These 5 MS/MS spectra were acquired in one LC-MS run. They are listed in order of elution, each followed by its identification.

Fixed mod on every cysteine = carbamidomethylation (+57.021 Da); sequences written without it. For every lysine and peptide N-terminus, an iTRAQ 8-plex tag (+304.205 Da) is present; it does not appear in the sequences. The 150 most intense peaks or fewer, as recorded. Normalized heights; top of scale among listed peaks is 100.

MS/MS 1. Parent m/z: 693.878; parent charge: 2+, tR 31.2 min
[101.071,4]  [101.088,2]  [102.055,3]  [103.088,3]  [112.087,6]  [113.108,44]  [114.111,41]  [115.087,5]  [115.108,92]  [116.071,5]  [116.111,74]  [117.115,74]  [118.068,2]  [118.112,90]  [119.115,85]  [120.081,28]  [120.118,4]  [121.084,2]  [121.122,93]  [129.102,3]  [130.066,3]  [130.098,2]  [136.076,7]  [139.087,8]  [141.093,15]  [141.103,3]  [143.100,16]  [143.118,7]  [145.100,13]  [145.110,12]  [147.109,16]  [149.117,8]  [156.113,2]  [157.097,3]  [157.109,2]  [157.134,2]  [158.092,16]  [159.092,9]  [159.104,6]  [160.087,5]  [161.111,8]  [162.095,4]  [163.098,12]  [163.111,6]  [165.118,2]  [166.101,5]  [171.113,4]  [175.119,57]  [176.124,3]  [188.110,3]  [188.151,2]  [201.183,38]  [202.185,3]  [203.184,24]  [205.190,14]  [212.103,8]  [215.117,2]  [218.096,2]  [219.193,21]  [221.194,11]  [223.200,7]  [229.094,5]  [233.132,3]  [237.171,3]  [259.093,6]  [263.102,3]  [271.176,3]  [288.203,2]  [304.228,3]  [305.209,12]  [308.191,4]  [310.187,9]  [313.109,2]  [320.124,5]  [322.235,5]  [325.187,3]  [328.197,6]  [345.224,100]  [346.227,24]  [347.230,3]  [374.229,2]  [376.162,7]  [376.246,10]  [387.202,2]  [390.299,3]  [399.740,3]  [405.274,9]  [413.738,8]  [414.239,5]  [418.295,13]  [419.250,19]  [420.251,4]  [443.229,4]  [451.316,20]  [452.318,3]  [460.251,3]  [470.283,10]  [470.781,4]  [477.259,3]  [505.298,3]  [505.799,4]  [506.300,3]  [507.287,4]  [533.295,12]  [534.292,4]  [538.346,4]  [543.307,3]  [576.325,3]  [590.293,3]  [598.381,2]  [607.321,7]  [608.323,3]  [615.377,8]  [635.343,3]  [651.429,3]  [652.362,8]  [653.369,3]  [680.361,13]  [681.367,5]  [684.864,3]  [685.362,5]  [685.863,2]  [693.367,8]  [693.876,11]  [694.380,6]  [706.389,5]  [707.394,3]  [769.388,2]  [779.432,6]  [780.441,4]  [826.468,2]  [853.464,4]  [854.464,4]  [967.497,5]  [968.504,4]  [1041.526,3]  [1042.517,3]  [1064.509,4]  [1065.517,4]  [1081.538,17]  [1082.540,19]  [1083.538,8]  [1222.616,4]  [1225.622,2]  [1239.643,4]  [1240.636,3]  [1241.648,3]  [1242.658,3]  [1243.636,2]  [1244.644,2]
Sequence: NNFVFDGLR isolated at M+1
ID confidence: secure, 99%
Could also be: none in contention
Peaks accounted for: 112.09 = imm. R-NH3; 113.11 = reporter ion; 114.11 = reporter ion; 115.11 = reporter ion; 116.11 = reporter ion; 117.12 = reporter ion; 118.11 = reporter ion; 119.12 = reporter ion; 120.12 = reporter ion; 121.12 = reporter ion; 157.11 = y1-H2O; 158.09 = y1-NH3; 175.12 = y1; 176.12 = y1 13C; 271.18 = y2-NH3; 288.20 = y2; 320.12 = int. FDG; 328.20 = y3-NH3; 345.22 = y3; 346.23 = y3 13C; 347.23 = y3 13C2; 419.25 = b1; 420.25 = b1 13C; 443.23 = y4-NH3; 460.25 = y4; 505.30 = a2; 506.30 = a2 13C; 533.30 = b2; 590.29 = y5-NH3; 607.32 = y5; 608.32 = y5 13C; 652.36 = a3; 653.37 = a3 13C; 680.36 = b3; 681.37 = b3 13C; 684.86 = parent-NH3^2+; 685.36 = parent-NH3^2+ 13C; 685.86 = parent-NH3^2+ 13C2; 706.39 = y6; 707.39 = y6 13C; 779.43 = b4; 780.44 = b4 13C; 853.46 = y7; 854.46 = y7 13C; 967.50 = y8; 968.50 = y8 13C; 1041.53 = b6; 1081.54 = b7-NH3; 1082.54 = b7-NH3 13C; 1083.54 = b7-NH3 13C2

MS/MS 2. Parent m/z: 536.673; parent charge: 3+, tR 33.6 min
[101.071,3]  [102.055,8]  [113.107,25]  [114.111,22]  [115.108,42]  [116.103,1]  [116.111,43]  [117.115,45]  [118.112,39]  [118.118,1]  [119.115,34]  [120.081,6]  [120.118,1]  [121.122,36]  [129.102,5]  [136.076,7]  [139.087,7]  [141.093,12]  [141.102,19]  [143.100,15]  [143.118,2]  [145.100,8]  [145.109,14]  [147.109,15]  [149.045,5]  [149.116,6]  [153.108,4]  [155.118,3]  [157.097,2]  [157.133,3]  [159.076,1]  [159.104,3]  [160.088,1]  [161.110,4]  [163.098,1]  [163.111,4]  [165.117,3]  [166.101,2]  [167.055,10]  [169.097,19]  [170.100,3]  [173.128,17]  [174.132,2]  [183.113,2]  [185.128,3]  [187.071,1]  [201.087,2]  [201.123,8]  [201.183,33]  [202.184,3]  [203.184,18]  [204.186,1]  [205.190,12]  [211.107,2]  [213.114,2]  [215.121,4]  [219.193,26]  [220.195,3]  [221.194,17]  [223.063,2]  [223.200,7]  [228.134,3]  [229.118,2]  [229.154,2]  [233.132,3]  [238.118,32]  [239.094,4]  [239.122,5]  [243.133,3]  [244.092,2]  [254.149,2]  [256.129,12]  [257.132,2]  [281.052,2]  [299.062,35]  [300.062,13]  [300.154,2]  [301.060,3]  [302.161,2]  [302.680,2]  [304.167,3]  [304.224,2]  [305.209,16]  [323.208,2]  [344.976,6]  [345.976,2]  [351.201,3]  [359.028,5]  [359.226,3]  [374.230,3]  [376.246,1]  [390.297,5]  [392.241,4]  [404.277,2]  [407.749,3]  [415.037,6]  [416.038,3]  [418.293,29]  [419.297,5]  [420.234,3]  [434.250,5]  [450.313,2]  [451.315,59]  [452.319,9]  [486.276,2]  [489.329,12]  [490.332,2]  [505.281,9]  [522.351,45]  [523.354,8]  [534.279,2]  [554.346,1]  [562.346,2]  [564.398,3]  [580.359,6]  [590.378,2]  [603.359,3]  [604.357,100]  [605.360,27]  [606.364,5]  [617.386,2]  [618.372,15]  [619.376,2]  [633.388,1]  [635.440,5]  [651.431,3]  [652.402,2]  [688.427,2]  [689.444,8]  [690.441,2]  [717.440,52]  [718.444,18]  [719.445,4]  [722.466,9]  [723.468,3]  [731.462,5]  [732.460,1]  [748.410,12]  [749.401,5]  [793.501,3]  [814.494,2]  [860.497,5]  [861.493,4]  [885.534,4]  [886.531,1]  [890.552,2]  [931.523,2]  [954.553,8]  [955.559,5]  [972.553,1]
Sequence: LADLPASLAK isolated at M+1
ID confidence: secure, 99%
Could also be: none in contention
Peaks accounted for: 113.11 = reporter ion; 114.11 = reporter ion; 115.11 = reporter ion; 116.10 = reporter ion; 116.11 = reporter ion; 117.12 = reporter ion; 118.11 = reporter ion; 118.12 = reporter ion; 119.12 = reporter ion; 120.12 = reporter ion; 121.12 = reporter ion; 238.12 = int. PAS-H2O; 239.12 = int. PAS-H2O 13C; 256.13 = int. PAS; 257.13 = int. PAS 13C; 300.15 = int. ADL; 305.21 = tag ion; 390.30 = a1; 418.29 = b1; 419.30 = b1 13C; 451.32 = y1; 452.32 = y1 13C; 489.33 = b2; 490.33 = b2 13C; 522.35 = y2; 523.35 = y2 13C; 604.36 = b3; 605.36 = b3 13C; 606.36 = b3 13C2; 635.44 = y3; 689.44 = a4; 690.44 = a4 13C; 717.44 = b4; 718.44 = b4 13C; 719.45 = b4 13C2; 722.47 = y4; 723.47 = y4 13C; 793.50 = y5; 814.49 = b5; 885.53 = b6; 886.53 = b6 13C; 890.55 = y6; 954.55 = b7-H2O; 955.56 = b7-H2O 13C; 972.55 = b7

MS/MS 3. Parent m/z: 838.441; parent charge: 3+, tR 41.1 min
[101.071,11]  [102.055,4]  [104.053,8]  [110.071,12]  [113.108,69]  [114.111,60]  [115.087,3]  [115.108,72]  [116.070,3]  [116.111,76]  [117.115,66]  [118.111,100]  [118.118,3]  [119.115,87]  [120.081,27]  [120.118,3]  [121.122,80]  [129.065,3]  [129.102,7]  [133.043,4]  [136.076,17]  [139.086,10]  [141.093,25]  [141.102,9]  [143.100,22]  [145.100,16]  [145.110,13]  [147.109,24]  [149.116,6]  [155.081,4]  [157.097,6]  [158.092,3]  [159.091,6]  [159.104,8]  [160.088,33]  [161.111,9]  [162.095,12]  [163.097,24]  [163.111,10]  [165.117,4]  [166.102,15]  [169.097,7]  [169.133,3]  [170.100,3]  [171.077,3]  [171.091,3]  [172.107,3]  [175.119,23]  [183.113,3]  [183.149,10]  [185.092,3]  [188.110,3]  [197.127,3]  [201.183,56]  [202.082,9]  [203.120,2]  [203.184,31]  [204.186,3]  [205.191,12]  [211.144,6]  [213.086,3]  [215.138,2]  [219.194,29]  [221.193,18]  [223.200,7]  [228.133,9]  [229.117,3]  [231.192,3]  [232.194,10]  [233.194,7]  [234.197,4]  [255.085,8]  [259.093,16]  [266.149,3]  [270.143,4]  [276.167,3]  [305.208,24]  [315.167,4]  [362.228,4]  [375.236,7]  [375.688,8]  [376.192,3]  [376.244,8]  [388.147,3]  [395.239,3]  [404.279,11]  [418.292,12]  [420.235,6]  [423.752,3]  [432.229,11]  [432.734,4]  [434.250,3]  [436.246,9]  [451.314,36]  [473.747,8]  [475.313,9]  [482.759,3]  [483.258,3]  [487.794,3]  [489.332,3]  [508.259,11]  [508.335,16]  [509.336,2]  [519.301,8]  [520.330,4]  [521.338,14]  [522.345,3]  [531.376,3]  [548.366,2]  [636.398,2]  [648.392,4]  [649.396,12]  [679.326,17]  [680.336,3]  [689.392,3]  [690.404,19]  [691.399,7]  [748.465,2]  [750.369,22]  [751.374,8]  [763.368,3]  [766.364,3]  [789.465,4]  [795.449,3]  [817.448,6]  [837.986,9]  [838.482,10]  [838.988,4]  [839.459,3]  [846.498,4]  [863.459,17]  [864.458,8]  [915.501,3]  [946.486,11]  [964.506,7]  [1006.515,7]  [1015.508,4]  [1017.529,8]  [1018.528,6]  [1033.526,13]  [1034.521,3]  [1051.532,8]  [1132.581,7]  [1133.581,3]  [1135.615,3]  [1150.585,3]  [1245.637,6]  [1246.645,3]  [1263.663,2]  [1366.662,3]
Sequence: GISQVGCM[Oxidation]LDIAEQTNVVTR isolated at M+2
ID confidence: probable, 90%
Could also be: none in contention
Peaks accounted for: 101.07 = imm. Q; 102.06 = imm. E; 104.05 = imm. M; 113.11 = reporter ion; 114.11 = reporter ion; 115.11 = reporter ion; 116.11 = reporter ion; 117.12 = reporter ion; 118.11 = reporter ion; 118.12 = reporter ion; 119.12 = reporter ion; 120.12 = reporter ion; 121.12 = reporter ion; 133.04 = imm. C(cam); 158.09 = y1-NH3; 175.12 = y1; 276.17 = y2; 362.23 = b1; 375.24 = y3; 473.75 = y8^2+; 475.31 = b2; 689.39 = y6; 690.40 = b4; 789.47 = b5; 817.45 = y7; 846.50 = b6; 946.49 = y8; 1006.52 = b7; 1017.53 = y9; 1018.53 = y9 13C; 1245.64 = y11; 1246.65 = y11 13C

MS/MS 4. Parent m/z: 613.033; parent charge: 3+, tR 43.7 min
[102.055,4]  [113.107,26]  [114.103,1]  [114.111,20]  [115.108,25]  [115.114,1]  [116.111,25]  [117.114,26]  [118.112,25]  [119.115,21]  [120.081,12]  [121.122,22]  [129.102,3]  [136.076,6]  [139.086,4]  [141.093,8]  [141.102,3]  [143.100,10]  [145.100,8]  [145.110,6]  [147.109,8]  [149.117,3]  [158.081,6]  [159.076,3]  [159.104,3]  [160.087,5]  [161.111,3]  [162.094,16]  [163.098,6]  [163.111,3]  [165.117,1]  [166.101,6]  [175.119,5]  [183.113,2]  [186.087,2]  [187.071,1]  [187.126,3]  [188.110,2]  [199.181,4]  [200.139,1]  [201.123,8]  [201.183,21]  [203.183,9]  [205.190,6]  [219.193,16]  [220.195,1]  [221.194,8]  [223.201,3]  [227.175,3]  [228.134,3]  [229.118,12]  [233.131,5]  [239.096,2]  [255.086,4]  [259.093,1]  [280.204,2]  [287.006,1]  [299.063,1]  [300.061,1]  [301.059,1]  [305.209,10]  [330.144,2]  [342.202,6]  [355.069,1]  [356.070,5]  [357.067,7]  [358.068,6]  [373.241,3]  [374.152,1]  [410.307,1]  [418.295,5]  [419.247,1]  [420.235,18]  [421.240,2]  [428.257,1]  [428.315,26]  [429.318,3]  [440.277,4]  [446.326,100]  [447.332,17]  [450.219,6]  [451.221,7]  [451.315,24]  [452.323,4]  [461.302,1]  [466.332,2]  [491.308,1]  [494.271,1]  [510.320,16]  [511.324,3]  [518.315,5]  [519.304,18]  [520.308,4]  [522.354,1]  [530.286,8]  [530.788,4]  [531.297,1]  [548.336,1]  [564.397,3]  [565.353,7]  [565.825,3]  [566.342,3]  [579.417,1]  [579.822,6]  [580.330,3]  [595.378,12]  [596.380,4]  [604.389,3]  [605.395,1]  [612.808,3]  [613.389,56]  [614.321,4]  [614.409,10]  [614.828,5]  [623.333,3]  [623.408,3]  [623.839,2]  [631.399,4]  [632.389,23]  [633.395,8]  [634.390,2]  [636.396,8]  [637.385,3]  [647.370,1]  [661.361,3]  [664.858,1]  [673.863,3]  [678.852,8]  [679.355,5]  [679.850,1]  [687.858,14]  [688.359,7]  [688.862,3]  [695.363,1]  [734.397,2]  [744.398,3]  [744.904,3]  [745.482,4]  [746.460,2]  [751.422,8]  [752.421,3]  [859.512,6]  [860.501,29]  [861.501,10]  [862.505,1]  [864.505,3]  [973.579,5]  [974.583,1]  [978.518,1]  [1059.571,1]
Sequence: N[Deamidated]VLIDLLDANK
ID confidence: secure, 99%
Could also be: none in contention
Peaks accounted for: 113.11 = reporter ion; 114.10 = reporter ion; 114.11 = reporter ion; 115.11 = reporter ion; 115.11 = reporter ion; 116.11 = reporter ion; 117.11 = reporter ion; 118.11 = reporter ion; 119.12 = reporter ion; 121.12 = reporter ion; 305.21 = tag ion; 342.20 = int. LID; 420.24 = b1; 421.24 = b1 13C; 451.32 = y1; 491.31 = a2; 519.30 = b2; 520.31 = b2 13C; 548.34 = y2-NH3; 565.35 = y2; 604.39 = a3; 605.40 = a3 13C; 632.39 = b3; 633.40 = b3 13C; 636.40 = y3; 734.40 = y4-NH3; 745.48 = b4; 751.42 = y4; 752.42 = y4 13C; 860.50 = b5; 861.50 = b5 13C; 862.51 = b5 13C2; 864.51 = y5; 973.58 = b6; 974.58 = b6 13C

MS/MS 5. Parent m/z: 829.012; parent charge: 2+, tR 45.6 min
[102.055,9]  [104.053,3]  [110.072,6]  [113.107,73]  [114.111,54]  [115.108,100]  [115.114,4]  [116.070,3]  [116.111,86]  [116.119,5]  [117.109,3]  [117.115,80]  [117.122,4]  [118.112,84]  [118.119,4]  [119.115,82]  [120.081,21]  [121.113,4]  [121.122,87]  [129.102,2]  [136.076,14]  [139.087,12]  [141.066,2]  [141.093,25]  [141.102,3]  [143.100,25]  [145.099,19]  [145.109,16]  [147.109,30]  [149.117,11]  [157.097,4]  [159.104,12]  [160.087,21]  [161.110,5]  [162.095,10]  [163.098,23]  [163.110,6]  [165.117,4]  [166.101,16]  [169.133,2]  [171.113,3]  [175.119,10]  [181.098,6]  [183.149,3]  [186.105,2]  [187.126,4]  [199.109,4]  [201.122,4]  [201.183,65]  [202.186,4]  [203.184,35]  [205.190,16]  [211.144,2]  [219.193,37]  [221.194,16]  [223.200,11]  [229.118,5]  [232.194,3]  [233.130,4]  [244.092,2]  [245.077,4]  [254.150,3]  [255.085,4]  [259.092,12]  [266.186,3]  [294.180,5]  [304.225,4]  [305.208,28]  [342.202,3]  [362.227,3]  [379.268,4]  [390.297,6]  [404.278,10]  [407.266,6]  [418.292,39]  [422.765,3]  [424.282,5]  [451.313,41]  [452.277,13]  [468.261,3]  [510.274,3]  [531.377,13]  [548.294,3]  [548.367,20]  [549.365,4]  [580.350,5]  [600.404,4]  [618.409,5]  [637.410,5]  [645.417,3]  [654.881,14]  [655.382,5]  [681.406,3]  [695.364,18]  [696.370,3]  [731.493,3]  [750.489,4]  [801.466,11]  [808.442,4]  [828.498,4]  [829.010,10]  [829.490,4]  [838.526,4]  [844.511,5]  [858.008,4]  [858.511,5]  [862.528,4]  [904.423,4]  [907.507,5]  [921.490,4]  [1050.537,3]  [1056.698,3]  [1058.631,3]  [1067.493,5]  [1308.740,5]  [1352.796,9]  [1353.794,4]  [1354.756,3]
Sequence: LLSIMLTEK isolated at M+1
ID confidence: secure, 99%
Could also be: none in contention
Peaks accounted for: 102.06 = imm. E; 104.05 = imm. M; 113.11 = reporter ion; 114.11 = reporter ion; 115.11 = reporter ion; 115.11 = reporter ion; 116.11 = reporter ion; 116.12 = reporter ion; 117.11 = reporter ion; 117.12 = reporter ion; 117.12 = reporter ion; 118.11 = reporter ion; 118.12 = reporter ion; 119.12 = reporter ion; 121.11 = reporter ion; 121.12 = reporter ion; 305.21 = tag ion; 390.30 = a1; 418.29 = b1; 451.31 = y1; 531.38 = b2; 580.35 = y2; 600.40 = b3-H2O; 618.41 = b3; 681.41 = y3; 731.49 = b4; 844.51 = b5-H2O; 862.53 = b5; 907.51 = y5-H2O

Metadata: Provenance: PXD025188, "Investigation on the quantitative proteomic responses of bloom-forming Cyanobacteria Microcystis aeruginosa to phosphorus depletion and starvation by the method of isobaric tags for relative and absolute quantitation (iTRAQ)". Origin (species): Microcystis aeruginosa. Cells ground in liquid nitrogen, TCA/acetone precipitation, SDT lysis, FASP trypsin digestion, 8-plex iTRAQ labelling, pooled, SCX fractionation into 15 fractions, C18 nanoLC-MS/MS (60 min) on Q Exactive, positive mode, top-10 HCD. Sample details: strain: FACHB-905; material: cells; medium: BG-11 with varied phosphorus; time: 7 days; mixed conditions: phosphorus 5.4 mg/L (2 replicates), 0.054 mg/L (3 replicates), 0 mg/L (3 replicates); fraction: SCX fraction 6. The proteins were cleaved with trypsin. Acquired on Q Exactive HF with HCD.